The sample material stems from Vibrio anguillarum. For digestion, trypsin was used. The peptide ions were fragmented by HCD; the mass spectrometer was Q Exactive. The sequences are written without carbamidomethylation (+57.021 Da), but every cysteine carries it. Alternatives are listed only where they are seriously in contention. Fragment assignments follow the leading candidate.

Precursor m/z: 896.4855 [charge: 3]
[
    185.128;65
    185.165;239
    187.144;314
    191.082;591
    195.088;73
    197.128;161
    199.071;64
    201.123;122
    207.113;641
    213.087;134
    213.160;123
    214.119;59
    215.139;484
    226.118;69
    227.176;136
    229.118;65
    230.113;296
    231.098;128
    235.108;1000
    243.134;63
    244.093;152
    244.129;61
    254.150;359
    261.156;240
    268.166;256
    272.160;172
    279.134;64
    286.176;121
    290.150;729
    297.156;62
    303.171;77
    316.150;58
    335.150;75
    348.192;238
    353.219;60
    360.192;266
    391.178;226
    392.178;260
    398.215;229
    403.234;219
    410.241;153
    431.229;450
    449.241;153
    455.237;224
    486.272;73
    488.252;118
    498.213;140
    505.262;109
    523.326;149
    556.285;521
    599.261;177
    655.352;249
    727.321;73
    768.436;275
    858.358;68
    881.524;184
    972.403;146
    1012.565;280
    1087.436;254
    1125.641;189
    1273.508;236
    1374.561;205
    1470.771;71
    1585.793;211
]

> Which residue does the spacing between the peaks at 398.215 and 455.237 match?
The spacing comes out at 57.022. That corresponds to glycine (G), residue mass 57.021.

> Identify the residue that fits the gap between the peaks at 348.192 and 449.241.
A residue mass of 101.048, that of threonine (T), matches the observed gap of 101.049.

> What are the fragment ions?
261.156 -> y2, 398.215 -> y3, 455.237 -> y4, 556.285 -> y5, 655.352 -> y6, 768.436 -> y7, 881.524 -> y8, 1012.565 -> y9, 1125.641 -> y10, 1470.771 -> y13, 1585.793 -> y14, 235.108 -> b2, 348.192 -> b3, 449.241 -> b4, 244.129 -> y2-NH3, 431.229 -> b4-H2O, 207.113 -> a2, 214.119 -> GVG internal, 254.150 -> TIG-H2O internal, 268.166 -> ALT-H2O internal, 272.160 -> TIG internal, 286.176 -> ALT internal, 316.150 -> LDS internal

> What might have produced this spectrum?
YALTIGVGTLLDSEEIMILVTGHNK
Confidence in the match: 99%

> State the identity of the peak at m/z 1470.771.
m/z 1470.771 represents y13, namely the last 13 residues (SEEIMILVTGHNK), charge 1+.

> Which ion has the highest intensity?
That peak, m/z 235.108, is b2: the first 2 residues (YA), charge 1+.

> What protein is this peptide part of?
Glucosamine-6-phosphate deaminase (nagB, A0ABD4QPT1), residues 184 to 208.